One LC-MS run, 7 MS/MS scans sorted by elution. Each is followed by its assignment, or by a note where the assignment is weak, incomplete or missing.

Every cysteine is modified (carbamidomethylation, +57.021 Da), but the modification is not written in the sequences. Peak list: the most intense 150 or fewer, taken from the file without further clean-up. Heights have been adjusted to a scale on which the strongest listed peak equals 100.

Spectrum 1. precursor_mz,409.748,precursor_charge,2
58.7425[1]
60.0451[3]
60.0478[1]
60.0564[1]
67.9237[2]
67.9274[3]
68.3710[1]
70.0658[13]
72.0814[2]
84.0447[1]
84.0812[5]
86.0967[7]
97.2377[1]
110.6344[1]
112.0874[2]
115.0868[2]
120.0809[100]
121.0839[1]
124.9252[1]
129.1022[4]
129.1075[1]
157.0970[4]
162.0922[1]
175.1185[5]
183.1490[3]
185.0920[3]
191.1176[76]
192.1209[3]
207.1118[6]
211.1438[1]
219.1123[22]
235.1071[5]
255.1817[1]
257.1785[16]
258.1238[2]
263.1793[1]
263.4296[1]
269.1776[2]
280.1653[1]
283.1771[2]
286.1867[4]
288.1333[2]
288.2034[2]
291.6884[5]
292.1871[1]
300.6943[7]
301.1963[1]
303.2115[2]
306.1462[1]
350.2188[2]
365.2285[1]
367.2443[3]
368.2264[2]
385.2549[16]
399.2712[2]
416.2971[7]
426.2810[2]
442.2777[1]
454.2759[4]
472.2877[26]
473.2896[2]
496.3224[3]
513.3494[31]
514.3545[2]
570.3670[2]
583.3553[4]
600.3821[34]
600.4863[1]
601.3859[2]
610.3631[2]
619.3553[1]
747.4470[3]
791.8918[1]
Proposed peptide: no confident match

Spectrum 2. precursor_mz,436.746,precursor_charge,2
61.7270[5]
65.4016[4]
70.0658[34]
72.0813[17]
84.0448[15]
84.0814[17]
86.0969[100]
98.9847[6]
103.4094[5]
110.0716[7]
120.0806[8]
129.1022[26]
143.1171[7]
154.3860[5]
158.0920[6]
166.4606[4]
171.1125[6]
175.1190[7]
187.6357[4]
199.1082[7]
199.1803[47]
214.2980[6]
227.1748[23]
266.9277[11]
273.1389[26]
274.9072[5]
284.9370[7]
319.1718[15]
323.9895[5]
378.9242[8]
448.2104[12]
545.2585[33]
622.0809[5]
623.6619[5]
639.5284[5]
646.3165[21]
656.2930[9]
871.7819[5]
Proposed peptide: LLTPEGSR
Confidence: 99%
Elemental formula: C37H65N11O13
Theoretical neutral mass: 871.4763 Da
Protein match: Collagen alpha-2(I) chain (Col1a2, P02466)
Protein positions: 1155-1162
Fragment assignments: 70.0658 immonium P, 84.0448 immonium E-H2O, 86.0969 immonium L/I, 158.0920 y1-NH3, 171.1125 internal-TP-CO, 175.1190 y1, 199.1082 internal-TP, 199.1803 a2, 227.1748 b2, 273.1389 y5++, 319.1718 y3, 448.2104 y4, 545.2585 y5, 646.3165 y6

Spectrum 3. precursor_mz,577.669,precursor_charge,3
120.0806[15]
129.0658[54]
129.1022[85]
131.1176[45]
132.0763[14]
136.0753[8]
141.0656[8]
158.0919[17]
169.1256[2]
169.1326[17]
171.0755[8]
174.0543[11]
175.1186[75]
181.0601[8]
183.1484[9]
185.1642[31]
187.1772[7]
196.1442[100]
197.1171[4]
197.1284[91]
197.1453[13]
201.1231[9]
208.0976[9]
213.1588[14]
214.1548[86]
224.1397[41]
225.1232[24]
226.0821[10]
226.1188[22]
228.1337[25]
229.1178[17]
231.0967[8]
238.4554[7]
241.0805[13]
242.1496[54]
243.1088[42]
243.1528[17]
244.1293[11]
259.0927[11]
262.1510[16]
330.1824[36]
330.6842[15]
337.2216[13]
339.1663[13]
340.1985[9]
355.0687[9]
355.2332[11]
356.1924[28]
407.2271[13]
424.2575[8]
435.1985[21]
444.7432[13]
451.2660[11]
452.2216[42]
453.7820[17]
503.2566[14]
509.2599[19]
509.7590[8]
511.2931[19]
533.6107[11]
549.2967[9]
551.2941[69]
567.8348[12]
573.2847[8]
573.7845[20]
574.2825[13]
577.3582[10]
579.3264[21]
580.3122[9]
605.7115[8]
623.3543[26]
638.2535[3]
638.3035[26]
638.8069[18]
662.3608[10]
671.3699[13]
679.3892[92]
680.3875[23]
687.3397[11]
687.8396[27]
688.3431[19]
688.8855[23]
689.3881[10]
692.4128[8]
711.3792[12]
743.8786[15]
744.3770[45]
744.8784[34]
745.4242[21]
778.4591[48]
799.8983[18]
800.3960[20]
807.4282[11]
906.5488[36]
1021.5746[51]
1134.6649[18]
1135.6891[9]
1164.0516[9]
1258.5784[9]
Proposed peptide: QILNQIDKVKVW[+3.9949]SR
Confidence: 90%
Elemental formula: C77H131N23O22
Theoretical neutral mass: 1729.9839 Da
Protein match: Alpha-2-HS-glycoprotein (Ahsg, P24090)
Protein positions: 58-71
Fragment assignments: 158.0919 y1-NH3, 175.1186 y1, 201.1231 internal-ID-CO, 214.1548 a2, 224.1397 b2-H2O, 225.1232 b2-NH3, 228.1337 internal-LN, 229.1178 internal-ID, 242.1496 b2, 243.1088 internal-NQ, 243.1528 b2 13C, 244.1293 internal-DK, 262.1510 y2, 337.2216 b3-H2O, 340.1985 y5++, 355.2332 b3, 356.1924 internal-LNQ, 435.1985 y3-NH3, 451.2660 b4-H2O, 452.2216 y3, 453.7820 y7++, 511.2931 y8++, 551.2941 y4, 567.8348 y9++, 579.3264 b5-H2O, 580.3122 b5-NH3, 623.3543 y10-NH3++, 662.3608 y5-NH3, 679.3892 y5, 680.3875 y5 13C, 688.8855 y11++, 689.3881 y11++ 13C, 692.4128 b6-H2O, 745.4242 y12++, 778.4591 y6, 807.4282 b7-H2O, 906.5488 y7, 1021.5746 y8, 1134.6649 y9

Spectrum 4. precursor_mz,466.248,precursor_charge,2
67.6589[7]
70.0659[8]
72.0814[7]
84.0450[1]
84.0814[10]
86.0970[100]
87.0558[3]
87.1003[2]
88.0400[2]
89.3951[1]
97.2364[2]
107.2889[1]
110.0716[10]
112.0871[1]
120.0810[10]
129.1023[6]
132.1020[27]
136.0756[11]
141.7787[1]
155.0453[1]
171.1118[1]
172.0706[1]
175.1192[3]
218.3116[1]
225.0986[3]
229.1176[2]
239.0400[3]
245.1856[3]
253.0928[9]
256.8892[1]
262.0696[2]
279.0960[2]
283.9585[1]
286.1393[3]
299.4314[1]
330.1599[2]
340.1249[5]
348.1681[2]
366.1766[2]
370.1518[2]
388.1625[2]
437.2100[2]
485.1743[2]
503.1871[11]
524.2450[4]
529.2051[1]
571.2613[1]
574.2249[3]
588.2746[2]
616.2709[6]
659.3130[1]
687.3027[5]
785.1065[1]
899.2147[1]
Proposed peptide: YSHDIALL
Confidence: 95%
Elemental formula: C43H66N10O13
Theoretical neutral mass: 930.4811 Da
Protein match: Coagulation factor IX (F9, P16296)
Protein positions: 313-320
Fragment assignments: 86.0970 immonium L/I, 87.1003 immonium L/I 13C, 88.0400 immonium D, 110.0716 immonium H, 132.1020 y1, 136.0756 immonium Y, 225.0986 internal-SH, 229.1176 internal-DI, 245.1856 y2, 253.0928 internal-HD, 340.1249 internal-SHD, 366.1766 internal-HDI, 370.1518 b3-H2O, 388.1625 b3, 437.2100 internal-HDIA, 485.1743 b4-H2O, 503.1871 b4, 588.2746 a5, 616.2709 b5, 659.3130 a6, 687.3027 b6

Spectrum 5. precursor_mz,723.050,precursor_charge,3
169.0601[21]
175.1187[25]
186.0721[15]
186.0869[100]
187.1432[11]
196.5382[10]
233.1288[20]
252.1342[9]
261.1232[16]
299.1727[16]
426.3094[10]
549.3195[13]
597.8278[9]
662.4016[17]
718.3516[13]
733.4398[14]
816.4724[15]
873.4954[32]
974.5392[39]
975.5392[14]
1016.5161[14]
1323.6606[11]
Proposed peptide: ANLPYKGGNTLTGM[+15.9949]ALNFIR
Confidence: 85%
Elemental formula: C96H155N27O28S
Theoretical neutral mass: 2166.1256 Da
Protein match: Collagen type XII alpha 1 chain (Col12a1, A0A0G2KAJ7)
Protein positions: 1267-1286
Fragment assignments: 169.0601 b2-NH3, 175.1187 y1, 186.0869 b2, 233.1288 internal-PY-CO, 261.1232 internal-PY, 299.1727 b3, 549.3195 y4, 662.4016 y5, 733.4398 y6, 816.4724 y7-CH4SO, 873.4954 y8-CH4SO, 974.5392 y9-CH4SO, 975.5392 y9-CH4SO 13C, 1016.5161 b10

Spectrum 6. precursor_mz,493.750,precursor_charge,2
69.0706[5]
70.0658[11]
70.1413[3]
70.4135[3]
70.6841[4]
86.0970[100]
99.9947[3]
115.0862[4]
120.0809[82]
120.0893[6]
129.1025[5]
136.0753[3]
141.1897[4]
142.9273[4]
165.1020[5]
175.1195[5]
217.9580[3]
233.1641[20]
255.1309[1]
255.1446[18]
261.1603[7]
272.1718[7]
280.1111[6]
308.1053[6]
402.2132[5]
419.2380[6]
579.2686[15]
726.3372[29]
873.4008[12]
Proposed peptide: IFFCFPR
Confidence: 99%
Elemental formula: C49H67N11O9S
Theoretical neutral mass: 985.4844 Da
Protein match: Osteomodulin (Omd, Q9Z1S7)
Protein positions: 350-356
Fragment assignments: 70.0658 immonium P, 86.0970 immonium L/I, 120.0809 immonium F, 175.1195 y1, 233.1641 a2, 255.1446 y2-NH3, 261.1603 b2, 272.1718 y2, 280.1111 internal-FC-CO, 308.1053 internal-FC, 402.2132 y3-NH3, 419.2380 y3, 579.2686 y4, 726.3372 y5, 873.4008 y6

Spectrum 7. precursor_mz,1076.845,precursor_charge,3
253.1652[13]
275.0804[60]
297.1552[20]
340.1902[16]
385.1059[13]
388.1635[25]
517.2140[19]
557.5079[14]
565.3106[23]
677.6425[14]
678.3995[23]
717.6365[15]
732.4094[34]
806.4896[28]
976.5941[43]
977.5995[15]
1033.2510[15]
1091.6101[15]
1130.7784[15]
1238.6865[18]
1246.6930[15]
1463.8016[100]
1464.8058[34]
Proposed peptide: NCIEM[+15.9949]GGNPLENSGFEPGAFDGLKLNYLR
Confidence: 50%
Also possible: NCIEMGGNP[+15.9949]LENSGFEPGAFDGLKLNYLR (prob. 35%)
Too few site-determining ions to place the modification firmly.
Protein match: Biglycan (Bgn, P47853)
Protein positions: 187-215
Fragment assignments, assuming the first: 275.0804 b2, 388.1635 b3, 517.2140 b4, 565.3106 y4, 678.3995 y5, 732.4094 y13++, 806.4896 y6, 976.5941 y8, 977.5995 y8 13C, 1091.6101 y9, 1238.6865 y10, 1463.8016 y13, 1464.8058 y13 13C

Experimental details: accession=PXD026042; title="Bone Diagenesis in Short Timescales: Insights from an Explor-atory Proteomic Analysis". The sample originates from Rattus rattus. Conditions of this sample: material: limb bone; extract: acid-insoluble guanidine hydrochloride extract. Digestion protease: trypsin. Tandem mass spectra were obtained on Q Exactive HF.